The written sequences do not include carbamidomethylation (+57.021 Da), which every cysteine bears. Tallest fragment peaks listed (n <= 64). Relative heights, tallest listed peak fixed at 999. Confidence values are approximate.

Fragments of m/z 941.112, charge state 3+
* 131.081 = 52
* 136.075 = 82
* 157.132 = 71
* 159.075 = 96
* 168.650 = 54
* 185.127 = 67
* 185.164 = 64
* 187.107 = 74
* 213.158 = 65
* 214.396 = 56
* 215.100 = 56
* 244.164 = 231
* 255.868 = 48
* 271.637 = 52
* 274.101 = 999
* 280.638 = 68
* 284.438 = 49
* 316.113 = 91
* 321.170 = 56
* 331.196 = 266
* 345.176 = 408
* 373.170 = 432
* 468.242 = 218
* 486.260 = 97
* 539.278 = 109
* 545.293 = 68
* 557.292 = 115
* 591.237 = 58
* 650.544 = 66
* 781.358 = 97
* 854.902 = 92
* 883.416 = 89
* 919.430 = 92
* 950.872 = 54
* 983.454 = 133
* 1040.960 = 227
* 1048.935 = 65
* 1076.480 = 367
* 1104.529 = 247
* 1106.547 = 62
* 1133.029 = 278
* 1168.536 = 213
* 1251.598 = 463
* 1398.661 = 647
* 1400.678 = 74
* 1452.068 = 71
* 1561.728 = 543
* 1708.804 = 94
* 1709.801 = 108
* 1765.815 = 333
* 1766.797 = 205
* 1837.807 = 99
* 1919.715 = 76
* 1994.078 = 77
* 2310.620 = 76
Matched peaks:
b3: 274.10
y12: 1398.66
y13: 1561.73
y11: 1251.60
b4: 373.17
a4: 345.18
y19++: 1076.48
y15: 1765.82
y20++: 1133.03
y3: 331.20
y10: 1104.53
y2: 244.16
y18++: 1040.96
b5-H2O: 468.24
y21++: 1168.54
y17++: 983.45
b6: 557.29
b6-H2O: 539.28
y14 iso1: 1709.80
y13++: 781.36
b5: 486.26
b2: 159.08
y14: 1708.80
y14++: 854.90
internal ADE: 316.11
y15++: 883.42
immonium Y: 136.08
internal LA-CO: 157.13
y5: 545.29
internal LA: 185.13
internal VL: 213.16
internal VL-CO: 185.16
y4-NH3++: 215.10
a2: 131.08
Proposed peptide: SADVLALADEAGFYFFN(-nh3)GNYKVDSPK
Match confidence: 35%
Alternatives: SADVLALADEAGFYFFNGN(-nh3)YKVDSPK (prob. 35%)
Precursor neutral mass: 2820.314 Da

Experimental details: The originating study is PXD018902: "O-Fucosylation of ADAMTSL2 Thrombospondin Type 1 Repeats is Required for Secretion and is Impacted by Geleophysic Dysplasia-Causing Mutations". The sample under study is from Mus musculus. Sample conditions: strain: HEK293T (expression host); material: purified recombinant ADAMTSL2-Myc-6xHis protein. The proteins had been digested by trypsin. Precursors were fragmented using HCD; instrument: Q Exactive.